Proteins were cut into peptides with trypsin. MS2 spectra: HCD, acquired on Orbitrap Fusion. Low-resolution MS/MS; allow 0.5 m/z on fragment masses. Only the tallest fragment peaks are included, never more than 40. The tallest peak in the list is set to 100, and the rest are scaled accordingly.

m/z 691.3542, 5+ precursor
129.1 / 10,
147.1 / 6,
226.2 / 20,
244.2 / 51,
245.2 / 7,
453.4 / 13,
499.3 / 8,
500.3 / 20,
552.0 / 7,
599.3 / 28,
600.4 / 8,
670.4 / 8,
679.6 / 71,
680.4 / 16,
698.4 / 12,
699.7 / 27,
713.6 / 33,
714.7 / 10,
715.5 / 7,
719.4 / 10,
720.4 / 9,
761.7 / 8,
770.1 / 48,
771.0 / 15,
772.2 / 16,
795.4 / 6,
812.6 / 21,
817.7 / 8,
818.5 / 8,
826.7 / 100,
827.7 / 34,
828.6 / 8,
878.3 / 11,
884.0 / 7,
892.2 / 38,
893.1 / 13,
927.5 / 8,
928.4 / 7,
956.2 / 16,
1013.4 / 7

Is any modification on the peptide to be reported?
Modifications to report: none.

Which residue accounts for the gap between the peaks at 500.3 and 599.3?
The residue matching the gap of 99.0 is valine (V), residue mass 99.1.

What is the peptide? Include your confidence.
LRDDVVNDGGIRDLLMQNAPQAEHGFFTVPK [0.99]

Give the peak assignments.
129.1: y1-H2O, 147.1: y1, 226.2: y2-H2O, 244.2: y2, 500.3: b4, 599.3: b5, 600.4: b5 M+1, 679.6: y12^2, 698.4: b6, 699.7: b19^3, 713.6: b13^2, 770.1: b14^2, 772.2: y14^2, 812.6: b7, 826.7: b15^2, 892.2: b16^2, 927.5: b8, 956.2: b17^2